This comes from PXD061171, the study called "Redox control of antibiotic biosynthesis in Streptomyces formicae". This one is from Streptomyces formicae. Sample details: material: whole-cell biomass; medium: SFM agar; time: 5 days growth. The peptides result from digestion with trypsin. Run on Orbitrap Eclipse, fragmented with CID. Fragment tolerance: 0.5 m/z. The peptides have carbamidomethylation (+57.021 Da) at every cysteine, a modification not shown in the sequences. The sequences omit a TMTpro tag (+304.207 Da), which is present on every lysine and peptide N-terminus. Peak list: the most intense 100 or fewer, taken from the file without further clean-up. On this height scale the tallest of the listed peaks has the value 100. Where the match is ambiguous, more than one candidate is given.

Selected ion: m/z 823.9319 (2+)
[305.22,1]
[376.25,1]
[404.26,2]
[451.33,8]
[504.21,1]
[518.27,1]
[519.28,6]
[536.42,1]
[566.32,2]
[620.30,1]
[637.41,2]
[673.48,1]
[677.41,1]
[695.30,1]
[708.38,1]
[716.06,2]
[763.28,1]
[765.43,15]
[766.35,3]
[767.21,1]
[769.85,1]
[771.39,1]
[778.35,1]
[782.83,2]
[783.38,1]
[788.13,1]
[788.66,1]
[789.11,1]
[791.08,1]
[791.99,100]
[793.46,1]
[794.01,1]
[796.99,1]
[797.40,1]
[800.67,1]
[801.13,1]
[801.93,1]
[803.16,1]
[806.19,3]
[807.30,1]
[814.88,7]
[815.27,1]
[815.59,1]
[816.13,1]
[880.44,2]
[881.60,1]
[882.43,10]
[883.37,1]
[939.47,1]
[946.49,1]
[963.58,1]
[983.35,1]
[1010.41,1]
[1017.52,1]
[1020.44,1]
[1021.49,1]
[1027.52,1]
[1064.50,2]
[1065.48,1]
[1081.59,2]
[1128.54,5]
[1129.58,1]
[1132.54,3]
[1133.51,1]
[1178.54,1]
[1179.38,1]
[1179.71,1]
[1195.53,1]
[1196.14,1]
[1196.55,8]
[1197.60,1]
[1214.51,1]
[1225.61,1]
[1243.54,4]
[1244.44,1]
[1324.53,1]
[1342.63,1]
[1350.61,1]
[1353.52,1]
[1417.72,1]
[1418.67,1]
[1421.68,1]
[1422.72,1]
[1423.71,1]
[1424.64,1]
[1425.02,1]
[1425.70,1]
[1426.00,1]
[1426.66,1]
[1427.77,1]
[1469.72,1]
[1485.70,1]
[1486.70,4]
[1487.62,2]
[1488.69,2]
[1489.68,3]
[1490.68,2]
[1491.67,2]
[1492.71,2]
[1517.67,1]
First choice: VDTM[Oxidation]DGAADK
P(correct): 99%
Also possible: none in contention
Chemical formula: C56[13C]14H117N13[15N]4O25S
Explained intensity: 29%
Bond coverage: 6 of 9
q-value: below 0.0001
From protein: Succinate--CoA ligase [ADP-forming] subunit beta (sucC, A0A291QEH8)
Position in protein: 375-384
Species: Streptomyces formicae
Precursor neutral mass: 1645.849 Da
Residues whose order the peaks leave open: T3-D5, G6-A7
Fragment ions:
m/z 451.33: y1 +K
m/z 566.32: y2 +D
m/z 637.41: y3 +A
m/z 765.43: y5 +GA
m/z 1128.54: y8 +TM[Oxidation]D
m/z 1243.54: y9 +D
m/z 519.28: b2 +VD
m/z 882.43: b5 +TM[Oxidation]D
m/z 1196.55: b9
m/z 814.88: parent-H2O 2+
m/z 766.35: y5 isotope
m/z 883.37: b5 isotope
m/z 1129.58: y8 isotope
m/z 1197.60: b9 isotope
m/z 1244.44: y9 isotope